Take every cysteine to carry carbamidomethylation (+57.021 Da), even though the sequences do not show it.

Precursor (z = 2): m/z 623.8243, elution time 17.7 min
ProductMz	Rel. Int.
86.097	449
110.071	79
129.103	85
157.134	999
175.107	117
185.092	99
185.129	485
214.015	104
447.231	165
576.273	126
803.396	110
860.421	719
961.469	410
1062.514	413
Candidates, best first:
1. AITTGGGIEGSAGR - 0.90
Modifications: none
Monoisotopic mass: 1245.6313 Da
Mass error: +2.2 ppm
Bonds covered: 6 of 13
Precursor neutral mass: 1245.634 Da
Annotation: 157.134: a2 | 860.421: y10 | 185.129: b2 | 86.097: imm. L/I | 1062.514: y12 | 961.469: y11 | 447.231: y5 | 576.273: y6 | 803.396: y9

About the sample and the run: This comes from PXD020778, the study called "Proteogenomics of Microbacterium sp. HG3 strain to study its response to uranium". The specimen is from Microbacterium sp. The sample: strain: HG3. For digestion, trypsin was used. Data acquired on Q Exactive HF.